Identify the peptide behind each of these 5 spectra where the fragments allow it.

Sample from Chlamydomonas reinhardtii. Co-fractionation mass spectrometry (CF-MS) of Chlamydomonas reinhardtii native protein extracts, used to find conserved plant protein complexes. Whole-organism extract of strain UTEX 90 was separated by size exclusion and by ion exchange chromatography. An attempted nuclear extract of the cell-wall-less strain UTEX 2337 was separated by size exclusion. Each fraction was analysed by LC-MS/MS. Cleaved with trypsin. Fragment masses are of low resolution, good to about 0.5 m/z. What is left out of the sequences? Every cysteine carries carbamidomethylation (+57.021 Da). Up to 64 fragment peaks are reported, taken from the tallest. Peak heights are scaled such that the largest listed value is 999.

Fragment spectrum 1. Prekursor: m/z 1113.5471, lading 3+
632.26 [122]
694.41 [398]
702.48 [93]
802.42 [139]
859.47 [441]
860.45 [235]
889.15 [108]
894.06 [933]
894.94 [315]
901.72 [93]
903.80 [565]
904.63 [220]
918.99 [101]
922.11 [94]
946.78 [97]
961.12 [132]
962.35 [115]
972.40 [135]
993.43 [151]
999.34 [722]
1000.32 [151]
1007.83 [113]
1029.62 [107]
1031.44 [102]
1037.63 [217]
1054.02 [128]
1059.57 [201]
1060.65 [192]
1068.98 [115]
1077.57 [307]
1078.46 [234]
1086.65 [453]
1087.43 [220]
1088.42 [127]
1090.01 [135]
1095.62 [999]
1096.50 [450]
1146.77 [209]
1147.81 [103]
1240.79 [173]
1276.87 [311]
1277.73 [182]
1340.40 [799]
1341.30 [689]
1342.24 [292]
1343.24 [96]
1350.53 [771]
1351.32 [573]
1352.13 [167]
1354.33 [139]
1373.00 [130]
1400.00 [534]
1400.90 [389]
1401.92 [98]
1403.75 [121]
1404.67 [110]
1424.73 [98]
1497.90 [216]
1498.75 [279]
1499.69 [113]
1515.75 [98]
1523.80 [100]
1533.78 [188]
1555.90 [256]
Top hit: EVDPVVFNM(+15.99)LQEDPGKVDYSSIGGLSEQIR isolated at M+1 (moderate, 65%); EVDPVVFN(+0.98)M(+15.99)LQEDPGKVDYSSIGGLSEQIR (very weak, 15%); EVDPVVFNM(+15.99)LQ(+0.98)EDPGKVDYSSIGGLSEQIR (very weak, 15%)
What each peak is for the leading candidate:
632.26 [122] "y5"
694.41 [398] "n/a"
702.48 [93] "n/a"
802.42 [139] "y7"
859.47 [441] "y8"
860.45 [235] "y8 isotope"
889.15 [108] "n/a"
894.06 [933] "n/a"
894.94 [315] "n/a"
901.72 [93] "n/a"
903.80 [565] "y17^2+"
904.63 [220] "n/a"
918.99 [101] "n/a"
922.11 [94] "n/a"
946.78 [97] "n/a"
961.12 [132] "y18^2+"
962.35 [115] "n/a"
972.40 [135] "y9"
993.43 [151] "n/a"
999.34 [722] "n/a"
1000.32 [151] "n/a"
1007.83 [113] "n/a"
1029.62 [107] "n/a"
1031.44 [102] "n/a"
1037.63 [217] "n/a"
1054.02 [128] "n/a"
1059.57 [201] "y10"
1060.65 [192] "n/a"
1068.98 [115] "n/a"
1077.57 [307] "n/a"
1078.46 [234] "n/a"
1086.65 [453] "n/a"
1087.43 [220] "n/a"
1088.42 [127] "n/a"
1090.01 [135] "y20^2+"
1095.62 [999] "n/a"
1096.50 [450] "n/a"
1146.77 [209] "n/a"
1147.81 [103] "n/a"
1240.79 [173] "n/a"
1276.87 [311] "y23^2+"
1277.73 [182] "n/a"
1340.40 [799] "n/a"
1341.30 [689] "n/a"
1342.24 [292] "n/a"
1343.24 [96] "n/a"
1350.53 [771] "y24^2+"
1351.32 [573] "n/a"
1352.13 [167] "n/a"
1354.33 [139] "n/a"
1373.00 [130] "n/a"
1400.00 [534] "y25^2+"
1400.90 [389] "n/a"
1401.92 [98] "n/a"
1403.75 [121] "n/a"
1404.67 [110] "n/a"
1424.73 [98] "y13"
1497.90 [216] "y27^2+"
1498.75 [279] "n/a"
1499.69 [113] "n/a"
1515.75 [98] "b13-NH3"
1523.80 [100] "y14"
1533.78 [188] "n/a"
1555.90 [256] "n/a"

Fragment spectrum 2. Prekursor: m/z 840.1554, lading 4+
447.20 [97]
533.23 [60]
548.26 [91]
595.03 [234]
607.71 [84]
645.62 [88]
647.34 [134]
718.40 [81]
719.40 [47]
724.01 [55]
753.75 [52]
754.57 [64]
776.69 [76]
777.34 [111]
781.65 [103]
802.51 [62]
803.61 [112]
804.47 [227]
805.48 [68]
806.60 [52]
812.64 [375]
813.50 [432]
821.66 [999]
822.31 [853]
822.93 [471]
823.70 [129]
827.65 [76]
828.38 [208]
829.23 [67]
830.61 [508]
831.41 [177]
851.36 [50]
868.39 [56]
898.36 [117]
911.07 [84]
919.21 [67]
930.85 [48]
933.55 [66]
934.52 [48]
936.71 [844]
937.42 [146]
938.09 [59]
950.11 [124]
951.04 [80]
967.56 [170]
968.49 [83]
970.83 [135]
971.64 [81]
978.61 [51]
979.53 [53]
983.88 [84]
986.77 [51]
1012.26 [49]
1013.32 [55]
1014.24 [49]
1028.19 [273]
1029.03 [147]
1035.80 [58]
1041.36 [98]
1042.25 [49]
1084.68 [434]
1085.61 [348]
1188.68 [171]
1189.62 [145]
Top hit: AYPADSVSHICSGDQFYGVIPSAGASAVTGATAK isolated at M+2 (strong, 90%)
Calculated monoisotopic mass: 3354.5827 Da
Share of listed intensity explained: 20%
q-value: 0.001
What each peak is:
447.20 [97] "y5"
533.23 [60] "n/a"
548.26 [91] "y6"
595.03 [234] "y14^2+"
607.71 [84] "n/a"
645.62 [88] "n/a"
647.34 [134] "y7"
718.40 [81] "y8"
719.40 [47] "y8 isotope"
724.01 [55] "n/a"
753.75 [52] "n/a"
754.57 [64] "n/a"
776.69 [76] "n/a"
777.34 [111] "n/a"
781.65 [103] "n/a"
802.51 [62] "n/a"
803.61 [112] "n/a"
804.47 [227] "n/a"
805.48 [68] "n/a"
806.60 [52] "n/a"
812.64 [375] "n/a"
813.50 [432] "n/a"
821.66 [999] "n/a"
822.31 [853] "n/a"
822.93 [471] "n/a"
823.70 [129] "n/a"
827.65 [76] "n/a"
828.38 [208] "n/a"
829.23 [67] "n/a"
830.61 [508] "n/a"
831.41 [177] "n/a"
851.36 [50] "n/a"
868.39 [56] "b16^2+"
898.36 [117] "n/a"
911.07 [84] "n/a"
919.21 [67] "n/a"
930.85 [48] "n/a"
933.55 [66] "y11"
934.52 [48] "y11 isotope"
936.71 [844] "n/a"
937.42 [146] "n/a"
938.09 [59] "n/a"
950.11 [124] "b17^2+"
951.04 [80] "n/a"
967.56 [170] "n/a"
968.49 [83] "n/a"
970.83 [135] "n/a"
971.64 [81] "n/a"
978.61 [51] "b18^2+"
979.53 [53] "n/a"
983.88 [84] "n/a"
986.77 [51] "n/a"
1012.26 [49] "n/a"
1013.32 [55] "n/a"
1014.24 [49] "n/a"
1028.19 [273] "b19^2+"
1029.03 [147] "n/a"
1035.80 [58] "n/a"
1041.36 [98] "b10 or y32^3+"
1042.25 [49] "n/a"
1084.68 [434] "b20^2+"
1085.61 [348] "n/a"
1188.68 [171] "y14"
1189.62 [145] "y14 isotope"

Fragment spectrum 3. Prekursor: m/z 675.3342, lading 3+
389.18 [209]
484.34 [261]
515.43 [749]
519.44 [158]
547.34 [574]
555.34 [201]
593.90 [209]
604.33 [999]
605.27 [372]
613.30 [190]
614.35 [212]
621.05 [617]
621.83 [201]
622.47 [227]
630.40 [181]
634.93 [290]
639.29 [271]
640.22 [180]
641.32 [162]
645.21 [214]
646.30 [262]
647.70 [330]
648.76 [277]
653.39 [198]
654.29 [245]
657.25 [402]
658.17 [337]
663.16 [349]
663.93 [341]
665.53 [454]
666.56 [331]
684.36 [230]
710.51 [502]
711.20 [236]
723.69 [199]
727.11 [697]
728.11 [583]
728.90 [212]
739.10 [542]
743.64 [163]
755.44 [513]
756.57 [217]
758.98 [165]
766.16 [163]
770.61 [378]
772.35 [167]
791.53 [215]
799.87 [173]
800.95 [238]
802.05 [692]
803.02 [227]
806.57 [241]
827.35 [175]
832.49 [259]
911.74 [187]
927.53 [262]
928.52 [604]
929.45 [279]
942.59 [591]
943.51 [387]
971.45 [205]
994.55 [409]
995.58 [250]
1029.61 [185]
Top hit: GAAAAAAAEAPAAPADAAGPSTSR isolated at M+1 (strong, 90%)
Calculated monoisotopic mass: 2021.9766 Da
Share of listed intensity explained: 34%
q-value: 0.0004
What each peak is:
389.18 [209] "n/a"
484.34 [261] "b7"
515.43 [749] "y11^2+"
519.44 [158] "n/a"
547.34 [574] "y5"
555.34 [201] "b8"
593.90 [209] "n/a"
604.33 [999] "y6"
605.27 [372] "y6 isotope"
613.30 [190] "n/a"
614.35 [212] "n/a"
621.05 [617] "n/a"
621.83 [201] "n/a"
622.47 [227] "n/a"
630.40 [181] "n/a"
634.93 [290] "y14^2+"
639.29 [271] "b16^2+"
640.22 [180] "n/a"
641.32 [162] "n/a"
645.21 [214] "n/a"
646.30 [262] "n/a"
647.70 [330] "n/a"
648.76 [277] "n/a"
653.39 [198] "n/a"
654.29 [245] "n/a"
657.25 [402] "n/a"
658.17 [337] "n/a"
663.16 [349] "n/a"
663.93 [341] "n/a"
665.53 [454] "n/a"
666.56 [331] "n/a"
684.36 [230] "b9"
710.51 [502] "b18^2+"
711.20 [236] "n/a"
723.69 [199] "n/a"
727.11 [697] "n/a"
728.11 [583] "n/a"
728.90 [212] "n/a"
739.10 [542] "b19^2+"
743.64 [163] "n/a"
755.44 [513] "b10"
756.57 [217] "b10 isotope"
758.98 [165] "n/a"
766.16 [163] "n/a"
770.61 [378] "y17^2+"
772.35 [167] "n/a"
791.53 [215] "n/a"
799.87 [173] "n/a"
800.95 [238] "n/a"
802.05 [692] "n/a"
803.02 [227] "n/a"
806.57 [241] "n/a"
827.35 [175] "n/a"
832.49 [259] "n/a"
911.74 [187] "n/a"
927.53 [262] "n/a"
928.52 [604] "n/a"
929.45 [279] "n/a"
942.59 [591] "n/a"
943.51 [387] "n/a"
971.45 [205] "n/a"
994.55 [409] "b13"
995.58 [250] "b13 isotope"
1029.61 [185] "y11"

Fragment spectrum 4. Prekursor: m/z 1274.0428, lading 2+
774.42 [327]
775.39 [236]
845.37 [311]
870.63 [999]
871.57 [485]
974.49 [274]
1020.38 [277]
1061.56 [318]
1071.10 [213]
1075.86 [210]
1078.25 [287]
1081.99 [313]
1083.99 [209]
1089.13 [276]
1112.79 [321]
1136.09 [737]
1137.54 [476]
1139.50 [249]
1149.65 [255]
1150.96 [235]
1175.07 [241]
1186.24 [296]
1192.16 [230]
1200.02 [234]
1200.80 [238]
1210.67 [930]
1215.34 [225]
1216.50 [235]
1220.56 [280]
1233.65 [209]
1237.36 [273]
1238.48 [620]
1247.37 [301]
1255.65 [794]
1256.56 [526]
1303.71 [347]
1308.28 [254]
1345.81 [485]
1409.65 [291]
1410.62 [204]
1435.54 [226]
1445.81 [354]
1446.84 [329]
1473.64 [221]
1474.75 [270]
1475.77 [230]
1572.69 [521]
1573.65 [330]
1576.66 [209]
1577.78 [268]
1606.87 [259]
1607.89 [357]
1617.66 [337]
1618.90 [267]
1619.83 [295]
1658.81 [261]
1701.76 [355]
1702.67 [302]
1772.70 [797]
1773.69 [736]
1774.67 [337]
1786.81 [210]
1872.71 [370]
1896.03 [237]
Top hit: YIFGGHVAEYMEEMEEEEPEK isolated at M+1 (very strong, 99%)
Calculated monoisotopic mass: 2545.0665 Da
Share of listed intensity explained: 26%
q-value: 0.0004
What each peak is:
774.42 [327] "b7"
775.39 [236] "n/a"
845.37 [311] "b8"
870.63 [999] "n/a"
871.57 [485] "n/a"
974.49 [274] "b9"
1020.38 [277] "y8"
1061.56 [318] "n/a"
1071.10 [213] "n/a"
1075.86 [210] "n/a"
1078.25 [287] "n/a"
1081.99 [313] "n/a"
1083.99 [209] "n/a"
1089.13 [276] "n/a"
1112.79 [321] "n/a"
1136.09 [737] "n/a"
1137.54 [476] "b10"
1139.50 [249] "n/a"
1149.65 [255] "y9"
1150.96 [235] "n/a"
1175.07 [241] "n/a"
1186.24 [296] "n/a"
1192.16 [230] "y20^2+"
1200.02 [234] "n/a"
1200.80 [238] "n/a"
1210.67 [930] "n/a"
1215.34 [225] "n/a"
1216.50 [235] "n/a"
1220.56 [280] "n/a"
1233.65 [209] "n/a"
1237.36 [273] "n/a"
1238.48 [620] "n/a"
1247.37 [301] "n/a"
1255.65 [794] "n/a"
1256.56 [526] "n/a"
1303.71 [347] "n/a"
1308.28 [254] "n/a"
1345.81 [485] "n/a"
1409.65 [291] "y11"
1410.62 [204] "y11 isotope"
1435.54 [226] "n/a"
1445.81 [354] "n/a"
1446.84 [329] "n/a"
1473.64 [221] "n/a"
1474.75 [270] "n/a"
1475.77 [230] "n/a"
1572.69 [521] "y12"
1573.65 [330] "y12 isotope"
1576.66 [209] "n/a"
1577.78 [268] "n/a"
1606.87 [259] "n/a"
1607.89 [357] "n/a"
1617.66 [337] "n/a"
1618.90 [267] "n/a"
1619.83 [295] "n/a"
1658.81 [261] "n/a"
1701.76 [355] "y13"
1702.67 [302] "y13 isotope"
1772.70 [797] "y14"
1773.69 [736] "y14 isotope"
1774.67 [337] "n/a"
1786.81 [210] "b15"
1872.71 [370] "n/a"
1896.03 [237] "n/a"

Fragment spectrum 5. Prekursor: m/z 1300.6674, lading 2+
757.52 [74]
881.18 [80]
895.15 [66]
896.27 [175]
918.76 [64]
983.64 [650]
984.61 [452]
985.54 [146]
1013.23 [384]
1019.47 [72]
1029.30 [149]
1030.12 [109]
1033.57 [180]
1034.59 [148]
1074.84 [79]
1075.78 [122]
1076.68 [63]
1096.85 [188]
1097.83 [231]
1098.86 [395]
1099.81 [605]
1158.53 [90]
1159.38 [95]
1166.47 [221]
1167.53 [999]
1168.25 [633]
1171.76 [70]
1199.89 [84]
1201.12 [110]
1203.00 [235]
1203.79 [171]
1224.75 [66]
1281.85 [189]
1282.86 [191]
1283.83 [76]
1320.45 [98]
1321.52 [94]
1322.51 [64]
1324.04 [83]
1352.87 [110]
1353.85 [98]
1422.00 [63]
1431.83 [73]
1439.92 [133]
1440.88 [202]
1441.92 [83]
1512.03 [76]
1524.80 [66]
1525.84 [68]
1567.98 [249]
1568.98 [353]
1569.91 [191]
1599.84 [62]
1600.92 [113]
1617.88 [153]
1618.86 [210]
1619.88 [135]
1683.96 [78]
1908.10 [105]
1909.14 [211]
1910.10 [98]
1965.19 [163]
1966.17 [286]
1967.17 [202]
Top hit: PVAPEAAGPQDGASAGGALPELEVAVAR (strong, 90%)
Calculated monoisotopic mass: 2599.3242 Da
Precursor mass error: -1.5 ppm
Share of listed intensity explained: 40%
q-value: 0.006
What each peak is:
757.52 [74] "y7"
881.18 [80] "n/a"
895.15 [66] "n/a"
896.27 [175] "n/a"
918.76 [64] "b10"
983.64 [650] "y9"
984.61 [452] "y9 isotope"
985.54 [146] "n/a"
1013.23 [384] "n/a"
1019.47 [72] "n/a"
1029.30 [149] "n/a"
1030.12 [109] "n/a"
1033.57 [180] "b11"
1034.59 [148] "b11 isotope"
1074.84 [79] "n/a"
1075.78 [122] "n/a"
1076.68 [63] "n/a"
1096.85 [188] "y10"
1097.83 [231] "n/a"
1098.86 [395] "n/a"
1099.81 [605] "n/a"
1158.53 [90] "n/a"
1159.38 [95] "n/a"
1166.47 [221] "n/a"
1167.53 [999] "y25^2+"
1168.25 [633] "n/a"
1171.76 [70] "n/a"
1199.89 [84] "n/a"
1201.12 [110] "n/a"
1203.00 [235] "y26^2+"
1203.79 [171] "n/a"
1224.75 [66] "y12"
1281.85 [189] "y13"
1282.86 [191] "y13 isotope"
1283.83 [76] "n/a"
1320.45 [98] "n/a"
1321.52 [94] "n/a"
1322.51 [64] "n/a"
1324.04 [83] "n/a"
1352.87 [110] "y14"
1353.85 [98] "y14 isotope"
1422.00 [63] "y15-H2O"
1431.83 [73] "n/a"
1439.92 [133] "y15"
1440.88 [202] "n/a"
1441.92 [83] "n/a"
1512.03 [76] "n/a"
1524.80 [66] "n/a"
1525.84 [68] "n/a"
1567.98 [249] "y17"
1568.98 [353] "n/a"
1569.91 [191] "n/a"
1599.84 [62] "b19-H2O"
1600.92 [113] "b19-NH3"
1617.88 [153] "b19"
1618.86 [210] "n/a"
1619.88 [135] "n/a"
1683.96 [78] "n/a"
1908.10 [105] "y20"
1909.14 [211] "n/a"
1910.10 [98] "n/a"
1965.19 [163] "y21"
1966.17 [286] "n/a"
1967.17 [202] "n/a"